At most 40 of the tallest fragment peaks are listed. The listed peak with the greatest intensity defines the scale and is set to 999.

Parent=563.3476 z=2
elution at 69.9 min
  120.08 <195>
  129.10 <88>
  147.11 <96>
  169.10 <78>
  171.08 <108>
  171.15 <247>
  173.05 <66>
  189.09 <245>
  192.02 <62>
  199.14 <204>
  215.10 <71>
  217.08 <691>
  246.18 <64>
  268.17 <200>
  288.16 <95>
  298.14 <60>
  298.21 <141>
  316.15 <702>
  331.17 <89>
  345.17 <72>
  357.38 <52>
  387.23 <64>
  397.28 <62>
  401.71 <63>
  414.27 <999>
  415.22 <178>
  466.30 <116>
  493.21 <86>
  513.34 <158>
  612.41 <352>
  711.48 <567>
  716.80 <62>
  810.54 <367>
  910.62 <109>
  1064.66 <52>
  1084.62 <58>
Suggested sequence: TDVVVVVPAVK
How sure: confident, 99%
Elemental formula: C52H92N12O15
Precursor error: +0.1 ppm
Backbone bonds with an ion: 8 of 10
Protein's organism: Ramazzottius varieornatus
Residues whose order the peaks leave open: T1-D2, P8-A9
Fragment assignments:
414.27 → y4+
316.15 → b3+
217.08 → b2+
711.48 → y7+
810.54 → y8+
612.41 → y6+
171.15 → VV-CO internal
189.09 → a2+
199.14 → VV internal
268.17 → VPA internal
415.22 → b4+
513.34 → y5+
298.21 → VVV internal
147.11 → y1+
288.16 → a3+
129.10 → y1-H2O+
169.10 → PA internal
215.10 → DV internal
387.23 → a4+
246.18 → y2+

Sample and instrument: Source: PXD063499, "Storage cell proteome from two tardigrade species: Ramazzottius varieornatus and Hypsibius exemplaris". The study covers Ramazzottius varieornatus and Hypsibius exemplaris. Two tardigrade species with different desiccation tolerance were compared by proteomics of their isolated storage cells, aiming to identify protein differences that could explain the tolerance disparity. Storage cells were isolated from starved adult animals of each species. Experimental condition: material: storage cells; treatment: starved 48 h. Protease: trypsin. Spectra from Orbitrap Exploris 480, fragmentation method HCD.